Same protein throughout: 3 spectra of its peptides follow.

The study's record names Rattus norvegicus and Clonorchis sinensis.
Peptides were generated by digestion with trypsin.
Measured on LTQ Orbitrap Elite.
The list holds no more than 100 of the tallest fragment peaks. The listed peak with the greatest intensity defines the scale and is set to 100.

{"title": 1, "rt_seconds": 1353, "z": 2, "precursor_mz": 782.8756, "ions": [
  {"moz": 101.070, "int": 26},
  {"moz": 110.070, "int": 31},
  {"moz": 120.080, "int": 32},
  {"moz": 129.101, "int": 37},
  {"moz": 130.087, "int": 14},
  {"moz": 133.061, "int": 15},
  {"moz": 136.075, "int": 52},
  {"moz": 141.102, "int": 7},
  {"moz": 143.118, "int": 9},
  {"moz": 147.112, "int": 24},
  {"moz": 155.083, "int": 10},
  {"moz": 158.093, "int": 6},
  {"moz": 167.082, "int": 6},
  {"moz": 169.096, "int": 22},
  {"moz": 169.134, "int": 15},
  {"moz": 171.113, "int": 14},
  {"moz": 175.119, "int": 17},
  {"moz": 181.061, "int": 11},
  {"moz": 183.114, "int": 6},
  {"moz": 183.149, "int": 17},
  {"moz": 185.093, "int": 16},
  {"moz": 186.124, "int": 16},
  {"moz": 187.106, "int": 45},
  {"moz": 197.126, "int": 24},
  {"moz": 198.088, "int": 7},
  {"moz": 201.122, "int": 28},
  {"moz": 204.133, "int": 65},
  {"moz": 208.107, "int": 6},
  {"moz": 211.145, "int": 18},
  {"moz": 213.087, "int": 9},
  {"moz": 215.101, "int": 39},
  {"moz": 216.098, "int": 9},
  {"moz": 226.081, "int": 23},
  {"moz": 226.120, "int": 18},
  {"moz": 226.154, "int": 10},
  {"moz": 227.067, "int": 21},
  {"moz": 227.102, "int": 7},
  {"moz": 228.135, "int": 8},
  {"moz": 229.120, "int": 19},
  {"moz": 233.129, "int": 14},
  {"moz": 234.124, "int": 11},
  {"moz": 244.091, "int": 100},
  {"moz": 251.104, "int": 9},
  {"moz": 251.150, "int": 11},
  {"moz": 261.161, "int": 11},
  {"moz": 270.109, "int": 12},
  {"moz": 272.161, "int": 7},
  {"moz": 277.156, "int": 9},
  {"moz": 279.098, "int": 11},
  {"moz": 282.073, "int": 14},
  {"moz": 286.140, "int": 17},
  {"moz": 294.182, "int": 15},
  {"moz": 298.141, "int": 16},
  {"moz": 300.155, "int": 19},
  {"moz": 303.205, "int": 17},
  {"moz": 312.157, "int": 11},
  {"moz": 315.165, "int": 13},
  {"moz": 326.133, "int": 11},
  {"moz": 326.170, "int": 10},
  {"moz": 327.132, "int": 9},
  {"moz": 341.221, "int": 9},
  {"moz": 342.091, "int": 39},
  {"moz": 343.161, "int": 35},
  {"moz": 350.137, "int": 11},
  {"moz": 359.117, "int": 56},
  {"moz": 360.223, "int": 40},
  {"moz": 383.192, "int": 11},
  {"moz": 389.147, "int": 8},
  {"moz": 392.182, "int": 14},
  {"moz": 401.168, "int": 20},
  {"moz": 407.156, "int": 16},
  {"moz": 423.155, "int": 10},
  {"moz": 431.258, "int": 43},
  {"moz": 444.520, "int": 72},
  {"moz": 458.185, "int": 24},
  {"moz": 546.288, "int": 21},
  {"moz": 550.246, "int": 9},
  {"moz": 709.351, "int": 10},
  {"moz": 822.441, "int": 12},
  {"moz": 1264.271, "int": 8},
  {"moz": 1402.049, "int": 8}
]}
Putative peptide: VDQDVADIYDAGVGK (very strong)
Peak identities: [(101.070, "Imm-Q"), (129.101, "y1-H2O"), (130.087, "y1-NH3"), (136.075, "Imm-Y"), (147.112, "y1"), (186.124, "y2-H2O"), (187.106, "a2"), (204.133, "y2"), (215.101, "b2"), (228.135, "internal AGV"), (244.091, "internal DAG"), (286.140, "internal DVA"), (300.155, "internal ADI"), (303.205, "y3"), (315.165, "a3"), (326.133, "b3-NH3"), (343.161, "b3"), (359.117, "internal DQD"), (360.223, "y4"), (392.182, "internal DIY"), (401.168, "internal DVAD"), (407.156, "internal YDAG"), (431.258, "y5"), (458.185, "b4"), (546.288, "y6"), (709.351, "y7"), (822.441, "y8")]

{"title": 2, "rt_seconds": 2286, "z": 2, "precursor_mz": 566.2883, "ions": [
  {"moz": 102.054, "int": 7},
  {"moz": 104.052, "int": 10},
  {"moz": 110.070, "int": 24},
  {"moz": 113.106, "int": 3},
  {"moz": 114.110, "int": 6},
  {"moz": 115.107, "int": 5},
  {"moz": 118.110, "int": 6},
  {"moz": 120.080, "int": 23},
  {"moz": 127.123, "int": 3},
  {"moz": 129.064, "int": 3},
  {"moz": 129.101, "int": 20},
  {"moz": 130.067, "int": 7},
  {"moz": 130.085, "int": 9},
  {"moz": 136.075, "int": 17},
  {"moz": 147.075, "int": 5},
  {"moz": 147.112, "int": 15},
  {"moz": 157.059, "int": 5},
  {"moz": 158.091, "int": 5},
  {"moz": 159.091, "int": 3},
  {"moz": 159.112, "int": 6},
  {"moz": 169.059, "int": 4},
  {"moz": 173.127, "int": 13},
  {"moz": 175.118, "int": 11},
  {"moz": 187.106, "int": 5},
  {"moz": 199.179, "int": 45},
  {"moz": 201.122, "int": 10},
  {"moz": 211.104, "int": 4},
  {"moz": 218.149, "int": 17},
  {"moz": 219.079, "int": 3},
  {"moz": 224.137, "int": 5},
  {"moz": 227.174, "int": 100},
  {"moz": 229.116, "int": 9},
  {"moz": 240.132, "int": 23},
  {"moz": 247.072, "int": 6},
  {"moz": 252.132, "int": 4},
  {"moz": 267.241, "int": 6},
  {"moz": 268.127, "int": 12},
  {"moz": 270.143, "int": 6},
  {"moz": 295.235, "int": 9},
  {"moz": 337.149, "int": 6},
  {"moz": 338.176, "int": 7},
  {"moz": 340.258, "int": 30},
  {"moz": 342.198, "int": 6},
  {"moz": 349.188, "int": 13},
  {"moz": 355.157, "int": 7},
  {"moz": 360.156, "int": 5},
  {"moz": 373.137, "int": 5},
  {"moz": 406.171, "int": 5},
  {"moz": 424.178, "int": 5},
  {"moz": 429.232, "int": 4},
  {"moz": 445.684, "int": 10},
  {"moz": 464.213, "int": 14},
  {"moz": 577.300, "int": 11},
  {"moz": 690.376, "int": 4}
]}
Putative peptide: (pyro)-QGVSSILDMAK (very strong)
Peak identities: [(104.052, "Imm-M"), (129.101, "y1-H2O"), (130.085, "y1-NH3"), (147.112, "y1"), (169.059, "b2"), (201.122, "y2-NH3"), (218.149, "y2"), (240.132, "a3"), (268.127, "b3"), (337.149, "b4-H2O"), (342.198, "internal ILD"), (349.188, "y3"), (355.157, "b4"), (360.156, "internal LDM"), (424.178, "b5-H2O"), (429.232, "internal SILD"), (464.213, "y4"), (577.300, "y5"), (690.376, "y6")]

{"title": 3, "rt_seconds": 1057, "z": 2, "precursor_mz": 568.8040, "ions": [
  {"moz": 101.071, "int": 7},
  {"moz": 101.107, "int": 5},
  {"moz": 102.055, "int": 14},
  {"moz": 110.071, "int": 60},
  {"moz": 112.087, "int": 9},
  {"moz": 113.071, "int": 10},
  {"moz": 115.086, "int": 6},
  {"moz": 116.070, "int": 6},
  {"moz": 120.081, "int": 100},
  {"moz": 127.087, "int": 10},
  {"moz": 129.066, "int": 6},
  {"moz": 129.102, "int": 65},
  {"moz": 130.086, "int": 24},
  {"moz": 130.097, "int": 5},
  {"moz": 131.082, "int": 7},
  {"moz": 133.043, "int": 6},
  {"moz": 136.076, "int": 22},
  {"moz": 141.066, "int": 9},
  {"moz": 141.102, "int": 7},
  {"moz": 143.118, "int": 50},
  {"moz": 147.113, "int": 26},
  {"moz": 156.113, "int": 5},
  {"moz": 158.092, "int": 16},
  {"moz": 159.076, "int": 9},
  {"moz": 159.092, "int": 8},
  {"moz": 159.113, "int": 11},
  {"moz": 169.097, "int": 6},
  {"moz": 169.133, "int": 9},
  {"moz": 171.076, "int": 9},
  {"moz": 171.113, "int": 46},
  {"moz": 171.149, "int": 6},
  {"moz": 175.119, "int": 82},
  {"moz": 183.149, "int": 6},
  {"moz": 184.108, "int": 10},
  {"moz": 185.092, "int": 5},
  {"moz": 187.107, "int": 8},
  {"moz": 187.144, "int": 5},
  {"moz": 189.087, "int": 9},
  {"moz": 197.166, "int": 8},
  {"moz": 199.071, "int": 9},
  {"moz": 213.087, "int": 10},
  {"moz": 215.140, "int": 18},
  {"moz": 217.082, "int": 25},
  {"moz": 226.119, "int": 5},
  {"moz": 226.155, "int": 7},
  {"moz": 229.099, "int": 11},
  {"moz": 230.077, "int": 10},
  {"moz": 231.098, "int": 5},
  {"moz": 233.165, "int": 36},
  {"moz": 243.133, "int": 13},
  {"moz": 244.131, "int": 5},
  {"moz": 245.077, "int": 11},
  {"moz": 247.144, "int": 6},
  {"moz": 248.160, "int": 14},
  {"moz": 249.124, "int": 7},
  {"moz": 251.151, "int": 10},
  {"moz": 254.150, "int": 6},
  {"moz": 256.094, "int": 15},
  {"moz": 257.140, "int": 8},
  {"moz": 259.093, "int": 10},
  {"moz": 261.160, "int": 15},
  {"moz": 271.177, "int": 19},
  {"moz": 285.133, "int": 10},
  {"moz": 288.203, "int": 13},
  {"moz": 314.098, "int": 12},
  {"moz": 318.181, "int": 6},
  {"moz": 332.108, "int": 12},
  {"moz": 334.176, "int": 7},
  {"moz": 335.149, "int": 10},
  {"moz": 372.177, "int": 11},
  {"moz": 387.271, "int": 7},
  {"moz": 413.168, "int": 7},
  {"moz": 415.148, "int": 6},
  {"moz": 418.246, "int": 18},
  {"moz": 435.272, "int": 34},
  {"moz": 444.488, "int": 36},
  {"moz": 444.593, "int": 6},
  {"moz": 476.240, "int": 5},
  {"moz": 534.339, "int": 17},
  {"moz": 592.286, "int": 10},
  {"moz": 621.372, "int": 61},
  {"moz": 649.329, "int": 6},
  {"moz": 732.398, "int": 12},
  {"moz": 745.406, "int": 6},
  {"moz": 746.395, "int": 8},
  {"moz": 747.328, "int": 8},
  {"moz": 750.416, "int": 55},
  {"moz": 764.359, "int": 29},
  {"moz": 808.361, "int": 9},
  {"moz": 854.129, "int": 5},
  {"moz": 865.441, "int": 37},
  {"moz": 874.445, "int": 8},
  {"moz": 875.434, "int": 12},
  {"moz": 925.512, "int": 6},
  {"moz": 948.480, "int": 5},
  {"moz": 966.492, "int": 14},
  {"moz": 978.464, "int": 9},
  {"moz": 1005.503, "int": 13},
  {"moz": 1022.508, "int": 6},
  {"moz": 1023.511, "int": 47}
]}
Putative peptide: LGTDESVFIR (very strong)
Peak identities: [(102.055, "Imm-E"), (112.087, "Imm-R-NH3"), (120.081, "Imm-F"), (131.082, "internal GT-CO"), (141.066, "internal GT-H2O"), (143.118, "a2"), (158.092, "y1-NH3"), (159.076, "internal GT"), (159.113, "internal SV-CO"), (169.097, "internal SV-H2O"), (171.113, "b2"), (175.119, "y1"), (187.107, "internal SV"), (189.087, "internal TD-CO"), (199.071, "internal TD-H2O"), (217.082, "internal TD"), (233.165, "internal FI-CO"), (245.077, "internal DE"), (247.144, "internal VF"), (254.150, "b3-H2O"), (261.160, "internal FI"), (271.177, "y2-NH3"), (288.203, "y2"), (314.098, "internal DES-H2O"), (332.108, "internal DES"), (334.176, "internal SVF"), (418.246, "y3-NH3"), (435.272, "y3"), (534.339, "y4"), (621.372, "y5"), (732.398, "y6-H2O"), (750.416, "y6"), (865.441, "y7"), (948.480, "y8-H2O"), (966.492, "y8"), (1005.503, "y9-H2O"), (1023.511, "y9")]

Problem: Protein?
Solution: Annexin (CLF_101908, G7Y6U9, Clonorchis sinensis).

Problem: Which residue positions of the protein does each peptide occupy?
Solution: QGVSSILDMAK (191-201), VDQDVADIYDAGVGK (202-216), LGTDESVFIR (217-226).

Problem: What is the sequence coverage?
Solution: 36 of 349 residues covered (10%).